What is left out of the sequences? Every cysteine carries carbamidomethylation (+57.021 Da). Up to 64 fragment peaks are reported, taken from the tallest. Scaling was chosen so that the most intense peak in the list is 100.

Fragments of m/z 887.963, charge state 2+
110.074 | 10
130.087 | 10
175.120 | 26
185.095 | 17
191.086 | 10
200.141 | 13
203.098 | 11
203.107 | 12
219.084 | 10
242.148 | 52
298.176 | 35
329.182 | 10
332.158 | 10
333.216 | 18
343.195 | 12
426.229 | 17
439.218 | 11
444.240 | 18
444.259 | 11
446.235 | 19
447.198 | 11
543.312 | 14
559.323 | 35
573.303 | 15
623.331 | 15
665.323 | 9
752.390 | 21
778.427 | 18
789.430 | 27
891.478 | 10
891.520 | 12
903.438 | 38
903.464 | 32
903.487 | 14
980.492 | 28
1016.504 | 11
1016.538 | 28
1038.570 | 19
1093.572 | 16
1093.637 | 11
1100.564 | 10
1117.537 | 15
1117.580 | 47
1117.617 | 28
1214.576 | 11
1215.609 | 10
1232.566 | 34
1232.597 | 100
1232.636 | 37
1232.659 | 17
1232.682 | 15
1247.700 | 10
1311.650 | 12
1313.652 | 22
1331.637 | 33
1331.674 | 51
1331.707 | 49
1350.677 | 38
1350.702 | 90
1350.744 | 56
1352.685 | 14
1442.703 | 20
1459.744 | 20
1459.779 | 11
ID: TTLQVDTLNTELAAER, probability 99%
Mods: none; Chemical formula: C74H127N21O29; Explained intensity: 38%; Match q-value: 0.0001; Protein match: Myosin-10 (Myh10, Q61879); Location: 1762-1777; Neutral mass: 1773.911 Da; Order not fixed by the main ion series: N9-E11, A13-E15
Ion assignments: 175.120 (y1 +R) | 446.235 (y4 +AAE) | 559.323 (y5 +L) | 903.464 (y8 +NTE) | 1016.538 (y9 +L) | 1117.580 (y10 +T) | 1232.597 (y11 +D) | 1331.674 (y12 +V) | 1459.744 (y13 +Q) | 203.107 (b2 +TT) | 444.240 (b4 +LQ) | 543.312 (b5 +V) | 1100.564 (y10-NH3) | 1215.609 (y11-NH3) | 1313.652 (y12-H2O) | 1442.703 (y13-NH3) | 185.095 (b2-H2O) | 298.176 (b3-H2O) | 426.229 (b4-H2O) | 329.182 (internal TLN) | 343.195 (internal TLQ)

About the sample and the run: Material from Mus musculus was analysed. Sample details: material: testis; genotype: PRSS37-EGFP knock-in heterozygous; extract: anti-GFP immunoprecipitation. Digestion was done with trypsin. Which instrument? TripleTOF 5600.